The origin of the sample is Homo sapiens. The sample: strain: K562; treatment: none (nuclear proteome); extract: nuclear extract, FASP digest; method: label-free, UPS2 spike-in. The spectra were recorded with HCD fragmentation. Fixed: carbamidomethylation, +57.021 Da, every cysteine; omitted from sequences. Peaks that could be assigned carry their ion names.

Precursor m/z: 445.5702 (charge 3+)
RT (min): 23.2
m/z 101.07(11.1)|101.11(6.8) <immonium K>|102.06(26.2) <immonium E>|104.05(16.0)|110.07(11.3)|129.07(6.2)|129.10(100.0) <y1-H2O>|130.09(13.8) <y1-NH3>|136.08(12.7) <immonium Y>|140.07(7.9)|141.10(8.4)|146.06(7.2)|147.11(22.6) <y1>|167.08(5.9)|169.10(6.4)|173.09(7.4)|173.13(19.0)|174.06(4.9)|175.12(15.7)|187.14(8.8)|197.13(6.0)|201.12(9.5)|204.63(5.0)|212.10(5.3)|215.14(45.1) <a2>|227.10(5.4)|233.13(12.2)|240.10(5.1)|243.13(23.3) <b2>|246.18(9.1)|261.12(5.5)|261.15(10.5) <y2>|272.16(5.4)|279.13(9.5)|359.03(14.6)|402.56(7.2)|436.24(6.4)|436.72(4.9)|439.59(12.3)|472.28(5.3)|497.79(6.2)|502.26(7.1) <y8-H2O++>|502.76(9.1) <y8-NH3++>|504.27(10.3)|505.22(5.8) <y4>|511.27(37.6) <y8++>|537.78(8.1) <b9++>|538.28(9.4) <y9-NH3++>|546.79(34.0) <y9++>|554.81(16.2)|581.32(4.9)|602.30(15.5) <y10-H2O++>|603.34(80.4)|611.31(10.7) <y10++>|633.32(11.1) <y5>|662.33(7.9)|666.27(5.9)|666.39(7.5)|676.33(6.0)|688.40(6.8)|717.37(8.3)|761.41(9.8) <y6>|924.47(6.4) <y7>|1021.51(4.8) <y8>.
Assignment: LEAPYKKDENK (prob. 99%)
PTMs: none; Chemical formula: C59H95N15O20; Error: +0.7 ppm; Matched intensity: 50%; Source protein: RNA-binding protein 39 (RBM39, Q14498); Location: 11-21; Precursor neutral mass: 1333.689 Da